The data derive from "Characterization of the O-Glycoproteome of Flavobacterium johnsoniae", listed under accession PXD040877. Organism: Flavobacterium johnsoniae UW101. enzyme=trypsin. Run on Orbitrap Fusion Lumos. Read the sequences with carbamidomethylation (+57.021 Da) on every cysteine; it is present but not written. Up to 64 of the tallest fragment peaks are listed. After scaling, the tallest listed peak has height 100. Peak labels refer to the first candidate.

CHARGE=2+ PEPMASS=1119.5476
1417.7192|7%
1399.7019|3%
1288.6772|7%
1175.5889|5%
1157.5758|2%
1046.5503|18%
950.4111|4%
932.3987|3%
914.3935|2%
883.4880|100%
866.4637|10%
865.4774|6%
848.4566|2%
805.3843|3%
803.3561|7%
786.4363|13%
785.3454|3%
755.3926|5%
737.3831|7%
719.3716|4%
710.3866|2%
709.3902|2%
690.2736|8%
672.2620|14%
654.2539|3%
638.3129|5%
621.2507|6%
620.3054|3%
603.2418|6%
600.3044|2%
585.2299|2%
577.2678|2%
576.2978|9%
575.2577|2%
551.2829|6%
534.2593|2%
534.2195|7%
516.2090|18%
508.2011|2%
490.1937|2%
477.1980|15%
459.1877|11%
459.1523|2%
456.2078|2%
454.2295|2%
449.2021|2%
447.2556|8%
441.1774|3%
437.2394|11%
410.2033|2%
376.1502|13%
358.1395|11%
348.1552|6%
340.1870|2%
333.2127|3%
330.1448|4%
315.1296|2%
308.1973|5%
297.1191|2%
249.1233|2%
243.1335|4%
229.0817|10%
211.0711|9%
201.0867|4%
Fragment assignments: {"333.2127": "y3 +SVK", "447.2556": "y4 +N", "576.2978": "y5 +E", "786.4363": "y7 +PI", "883.4880": "y8 +P", "1046.5503": "y9 +Y", "1175.5889": "y10 +E", "1288.6772": "y11 +L", "1417.7192": "y12 +E", "229.0817": "b2 +(+26.02)-DS", "376.1502": "b3 +F", "477.1980": "b4 +T", "534.2195": "b5 +G", "621.2507": "b6 +S", "950.4111": "b9 +SIE", "865.4774": "y8-H2O", "866.4637": "y8-NH3", "1157.5758": "y10-H2O", "1399.7019": "y12-H2O", "211.0711": "b2-H2O", "358.1395": "b3-H2O", "459.1877": "b4-H2O", "516.2090": "b5-H2O", "603.2418": "b6-H2O", "690.2736": "b7-H2O", "803.3561": "b8-H2O", "932.3987": "b9-H2O", "201.0867": "a2", "348.1552": "a3", "449.2021": "a4", "243.1335": "internal IE", "249.1233": "internal FT", "308.1973": "internal PPI", "340.1870": "internal PIE", "437.2394": "internal PPIE", "454.2295": "internal PIEN", "551.2829": "internal PPIEN", "638.3129": "internal PPIENS"}
Ranked matches:
1. (+26.02)-DSFTGSSIELEYPPIENSVK 0.90
Error: +3.0 ppm
Share of listed intensity explained: 82%
Bonds covered: 14 of 19
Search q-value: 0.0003
Protein: Putative tail fiber protein gp53-like C-terminal domain-containing protein (Fjoh_2057, A5FI81)